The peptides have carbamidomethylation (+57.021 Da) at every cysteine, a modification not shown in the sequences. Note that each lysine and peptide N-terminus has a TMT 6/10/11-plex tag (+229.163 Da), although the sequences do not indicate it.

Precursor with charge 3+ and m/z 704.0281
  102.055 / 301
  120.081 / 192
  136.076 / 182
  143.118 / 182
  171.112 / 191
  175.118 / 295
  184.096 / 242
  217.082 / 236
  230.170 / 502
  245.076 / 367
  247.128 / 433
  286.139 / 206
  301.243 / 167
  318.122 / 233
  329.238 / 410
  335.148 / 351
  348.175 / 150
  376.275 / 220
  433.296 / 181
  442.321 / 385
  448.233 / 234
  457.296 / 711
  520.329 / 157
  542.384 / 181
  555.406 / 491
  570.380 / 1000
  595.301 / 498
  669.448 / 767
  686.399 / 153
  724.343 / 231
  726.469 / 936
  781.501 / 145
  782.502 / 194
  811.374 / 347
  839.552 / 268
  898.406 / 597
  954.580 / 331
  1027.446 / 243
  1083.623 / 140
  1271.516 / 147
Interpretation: VQLVGLDEESSEFICR (very strong, 99%)
Molecular formula: C88[13C]4H149N22[15N]O31S
Monoisotopic mass: 2109.0615 Da
Mass error: +0.5 ppm
Backbone bonds with an ion: 15 of 15
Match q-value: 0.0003
Observed mass: 2109.062 Da
Marked peaks: 102.055 [imm(E)], 120.081 [imm(F)], 143.118 [internal-GL-CO], 171.112 [internal-GL], 175.118 [y1], 217.082 [internal-ES], 230.170 [cleaved tag], 245.076 [internal-DE], 286.139 [internal-GLD], 301.243 [a1], 318.122 [y2-NH3], 329.238 [b1], 335.148 [y2], 448.233 [y3], 457.296 [b2], 542.384 [a3], 570.380 [b3], 595.301 [y4], 669.448 [b4], 724.343 [y5], 726.469 [b5], 811.374 [y6], 839.552 [b6], 898.406 [y7], 954.580 [b7], 1027.446 [y8], 1083.623 [b8], 1271.516 [y10]

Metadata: Sample: Gallus gallus. Conditions of this sample: strain: specific-pathogen-free chicken; material: bursa of Fabricius; fraction: 5. The peptides come from proteins digested with trypsin. These are HCD spectra acquired on Q Exactive Plus.